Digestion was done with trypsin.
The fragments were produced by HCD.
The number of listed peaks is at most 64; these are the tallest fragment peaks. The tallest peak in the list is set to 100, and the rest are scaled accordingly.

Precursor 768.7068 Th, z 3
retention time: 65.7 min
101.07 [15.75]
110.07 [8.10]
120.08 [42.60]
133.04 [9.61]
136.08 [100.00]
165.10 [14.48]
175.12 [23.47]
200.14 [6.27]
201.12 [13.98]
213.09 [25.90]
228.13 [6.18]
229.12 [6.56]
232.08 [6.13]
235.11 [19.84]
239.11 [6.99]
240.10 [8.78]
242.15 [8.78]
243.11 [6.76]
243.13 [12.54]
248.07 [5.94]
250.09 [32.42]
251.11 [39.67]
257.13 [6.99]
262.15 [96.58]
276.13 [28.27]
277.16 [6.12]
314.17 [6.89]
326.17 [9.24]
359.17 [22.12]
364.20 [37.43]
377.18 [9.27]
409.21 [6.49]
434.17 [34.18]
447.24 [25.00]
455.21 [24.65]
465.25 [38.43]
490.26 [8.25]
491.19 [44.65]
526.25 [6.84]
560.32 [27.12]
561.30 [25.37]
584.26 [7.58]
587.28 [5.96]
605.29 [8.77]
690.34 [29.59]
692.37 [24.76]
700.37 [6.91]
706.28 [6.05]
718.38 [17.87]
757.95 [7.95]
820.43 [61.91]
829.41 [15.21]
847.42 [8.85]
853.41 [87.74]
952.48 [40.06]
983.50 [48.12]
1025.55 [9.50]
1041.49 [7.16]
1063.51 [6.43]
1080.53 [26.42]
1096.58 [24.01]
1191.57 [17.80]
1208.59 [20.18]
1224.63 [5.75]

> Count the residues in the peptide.
21 amino acid residues.

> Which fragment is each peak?
491.19 y5
120.08 Imm-F
434.17 y4
250.09 y2
276.13 b2
455.21 int DIEP
359.17 b3-H2O
718.38 b6
101.07 Imm-Q
829.41 b7-H2O
133.04 Imm-C(cam)
377.18 b3
326.17 int PDI
847.42 b7
605.29 b5
490.26 b4
1041.49 b9-H2O
700.37 b6-H2O
314.17 int IEA
526.25 int PDIEA
232.08 y2-H2O
706.28 y7
587.28 b5-H2O

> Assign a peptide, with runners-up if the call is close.
FQTIDIEPDIEALLSQGPSC[+57.0215]A (prob. 0.99)

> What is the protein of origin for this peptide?
Glutathione peroxidase 1 (GPX1, P07203, Homo sapiens), residues 183 to 203.